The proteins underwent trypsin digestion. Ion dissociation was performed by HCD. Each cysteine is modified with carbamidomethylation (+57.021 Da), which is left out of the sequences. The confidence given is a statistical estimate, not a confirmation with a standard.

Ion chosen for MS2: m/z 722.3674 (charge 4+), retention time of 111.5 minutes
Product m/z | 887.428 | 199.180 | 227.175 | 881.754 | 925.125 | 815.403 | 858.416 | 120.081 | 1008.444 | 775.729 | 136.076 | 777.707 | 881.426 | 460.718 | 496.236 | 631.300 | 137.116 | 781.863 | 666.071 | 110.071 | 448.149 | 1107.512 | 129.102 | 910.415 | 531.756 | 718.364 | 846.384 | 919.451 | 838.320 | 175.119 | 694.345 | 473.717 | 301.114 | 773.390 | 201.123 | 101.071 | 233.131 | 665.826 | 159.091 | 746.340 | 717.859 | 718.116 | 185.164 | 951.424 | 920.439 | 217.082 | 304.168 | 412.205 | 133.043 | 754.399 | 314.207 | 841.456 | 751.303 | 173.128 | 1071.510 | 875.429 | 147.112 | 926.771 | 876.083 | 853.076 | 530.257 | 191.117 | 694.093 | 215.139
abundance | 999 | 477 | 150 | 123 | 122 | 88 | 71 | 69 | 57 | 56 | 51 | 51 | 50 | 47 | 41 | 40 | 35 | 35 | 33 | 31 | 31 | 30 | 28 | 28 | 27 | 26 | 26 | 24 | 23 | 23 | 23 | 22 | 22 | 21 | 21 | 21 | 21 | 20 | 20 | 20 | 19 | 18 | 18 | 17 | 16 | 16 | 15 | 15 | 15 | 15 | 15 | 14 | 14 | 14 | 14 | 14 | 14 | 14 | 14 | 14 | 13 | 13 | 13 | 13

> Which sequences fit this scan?
IISEINRLQQEATEHATESEERFR
Est. probability: 99%

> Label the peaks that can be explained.
175.119 = y_1 +R, 304.168 = y_4^2 +ERF, 412.205 = y_6^2 +SE, 631.300 = y_10^2, 746.340 = y_12^2 +TE, 781.863 = y_13^2 +A, 846.384 = y_14^2 +E, 910.415 = y_15^2 +Q, 777.707 = y_19^3, 815.403 = y_20^3 +I, 858.416 = y_21^3 +E, 887.428 = y_22^3 +S, 665.826 = y_22^4, 925.125 = y_23^3 +I, 694.093 = y_23^4, 227.175 = b_2 +II, 314.207 = b_3 +S, 718.364 = y_5-H2O, 1107.512 = y_9-NH3, 199.180 = a_2, 717.859 = precursor-H2O^4, 173.128 = internal IS-CO, 201.123 = internal IS, 217.082 = internal SE, 101.071 = imm. Q, 110.071 = imm. H, 120.081 = imm. F, 666.071 = y_22^4 iso1, 694.345 = y_23^4 iso1, 718.116 = precursor-H2O^4 iso1